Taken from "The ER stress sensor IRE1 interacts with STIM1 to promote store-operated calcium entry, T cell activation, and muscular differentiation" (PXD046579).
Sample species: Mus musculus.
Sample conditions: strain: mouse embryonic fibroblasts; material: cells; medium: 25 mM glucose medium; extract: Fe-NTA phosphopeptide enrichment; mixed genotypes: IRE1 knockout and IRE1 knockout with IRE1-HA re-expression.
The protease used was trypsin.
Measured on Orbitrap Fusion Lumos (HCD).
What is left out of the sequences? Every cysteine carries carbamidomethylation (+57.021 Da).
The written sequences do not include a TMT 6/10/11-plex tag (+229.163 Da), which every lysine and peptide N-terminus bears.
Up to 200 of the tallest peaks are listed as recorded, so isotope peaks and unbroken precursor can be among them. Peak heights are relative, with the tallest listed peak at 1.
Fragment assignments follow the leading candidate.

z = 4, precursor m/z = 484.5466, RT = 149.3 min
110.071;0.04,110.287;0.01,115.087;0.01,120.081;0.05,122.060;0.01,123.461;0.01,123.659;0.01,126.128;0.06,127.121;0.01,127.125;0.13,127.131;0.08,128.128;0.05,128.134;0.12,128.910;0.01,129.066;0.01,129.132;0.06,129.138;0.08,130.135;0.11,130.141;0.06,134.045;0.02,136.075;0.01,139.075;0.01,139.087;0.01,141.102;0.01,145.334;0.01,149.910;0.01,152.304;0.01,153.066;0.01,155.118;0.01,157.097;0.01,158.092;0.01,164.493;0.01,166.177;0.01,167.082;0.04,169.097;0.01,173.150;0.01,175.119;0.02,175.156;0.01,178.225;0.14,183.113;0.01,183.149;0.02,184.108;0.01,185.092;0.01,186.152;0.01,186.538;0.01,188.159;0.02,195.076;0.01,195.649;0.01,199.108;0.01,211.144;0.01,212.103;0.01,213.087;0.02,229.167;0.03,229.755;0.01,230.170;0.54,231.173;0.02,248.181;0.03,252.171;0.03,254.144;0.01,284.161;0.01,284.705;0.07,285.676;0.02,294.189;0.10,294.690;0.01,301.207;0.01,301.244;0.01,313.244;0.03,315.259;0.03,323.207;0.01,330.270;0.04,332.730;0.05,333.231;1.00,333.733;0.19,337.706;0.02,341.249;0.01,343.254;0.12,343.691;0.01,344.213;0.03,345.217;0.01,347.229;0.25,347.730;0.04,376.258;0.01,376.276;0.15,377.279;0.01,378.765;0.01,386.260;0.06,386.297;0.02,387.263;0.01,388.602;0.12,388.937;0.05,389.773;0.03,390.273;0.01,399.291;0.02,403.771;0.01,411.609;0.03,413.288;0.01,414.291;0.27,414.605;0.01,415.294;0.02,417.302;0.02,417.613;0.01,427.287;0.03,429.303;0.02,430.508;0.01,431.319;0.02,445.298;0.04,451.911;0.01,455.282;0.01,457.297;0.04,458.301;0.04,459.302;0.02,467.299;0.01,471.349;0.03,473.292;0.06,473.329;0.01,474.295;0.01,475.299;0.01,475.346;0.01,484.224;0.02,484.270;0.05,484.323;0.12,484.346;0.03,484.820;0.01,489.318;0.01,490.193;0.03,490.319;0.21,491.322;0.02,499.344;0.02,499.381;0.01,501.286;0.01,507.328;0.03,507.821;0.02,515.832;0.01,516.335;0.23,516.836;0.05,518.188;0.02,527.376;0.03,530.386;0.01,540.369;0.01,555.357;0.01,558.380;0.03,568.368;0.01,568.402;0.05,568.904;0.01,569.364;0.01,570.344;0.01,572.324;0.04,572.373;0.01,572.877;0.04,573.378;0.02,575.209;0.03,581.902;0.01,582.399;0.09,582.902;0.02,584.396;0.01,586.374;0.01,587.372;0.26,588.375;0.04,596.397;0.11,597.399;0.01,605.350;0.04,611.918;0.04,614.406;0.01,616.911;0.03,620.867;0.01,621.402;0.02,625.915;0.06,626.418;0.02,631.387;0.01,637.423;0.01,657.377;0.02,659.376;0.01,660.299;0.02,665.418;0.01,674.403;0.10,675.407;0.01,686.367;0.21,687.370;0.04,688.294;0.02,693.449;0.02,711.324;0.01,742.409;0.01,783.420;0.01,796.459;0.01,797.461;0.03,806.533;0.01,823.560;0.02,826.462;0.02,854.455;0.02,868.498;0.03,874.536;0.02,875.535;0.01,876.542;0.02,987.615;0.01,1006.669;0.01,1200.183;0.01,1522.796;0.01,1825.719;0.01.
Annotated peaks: 376.28 -> y1 +K, 490.32 -> y2 +N, 587.37 -> y3 +P, 294.19 -> y3++, 674.40 -> y4 +S, 337.71 -> y4++, 516.34 -> y5++ +K, 572.88 -> y6++ +L, 621.40 -> y7++ +P, 414.61 -> y7+++, 343.25 -> b1 +I, 414.29 -> b2 +A, 527.38 -> b3 +I, 631.39 -> b7++, 473.29 -> y2-NH3, 569.36 -> y3-H2O, 570.34 -> y3-NH3, 285.68 -> y3-NH3++, 657.38 -> y4-NH3, 507.33 -> y5-H2O++, 507.82 -> y5-NH3++, 596.40 -> b4-H3PO4, 693.45 -> b5-H3PO4, 806.53 -> b6-H3PO4, 582.40 -> b7-H3PO4++, 625.92 -> b8-H3PO4++, 315.26 -> a1, 386.30 -> a2, 499.38 -> a3, 540.37 -> LKS-H2O internal, 558.38 -> LKS internal, 568.40 -> PLK internal, 230.17 -> tag ion, 126.13 -> reporter ion, 127.12 -> reporter ion, 127.13 -> reporter ion, 127.13 -> reporter ion, 128.13 -> reporter ion, 128.13 -> reporter ion, 129.13 -> reporter ion, 129.14 -> reporter ion, 130.14 -> reporter ion, 130.14 -> reporter ion, 231.17 -> tag ion iso1, 294.69 -> y3++ iso1, 377.28 -> y1 iso1, 415.29 -> b2 iso1, 474.30 -> y2-NH3 iso1, 491.32 -> y2 iso1, 516.84 -> y5++ iso1, 573.38 -> y6++ iso1, 582.90 -> b7-H3PO4++ iso1, 588.38 -> y3 iso1, 597.40 -> b4-H3PO4 iso1, 626.42 -> b8-H3PO4++ iso1, 675.41 -> y4 iso1
Peptide: IAIS[Phospho]PLKSPNK
Estimated probability: 0.99
Molecular formula: C77[13C]12H155N17[15N]3O24P
Precursor mass error: -0.1 ppm
Cleavages seen: 10 of 10
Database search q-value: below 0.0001
Taxon: Mus musculus
Precursor neutral mass: 1934.157 Da
Order not fixed by the main ion series: none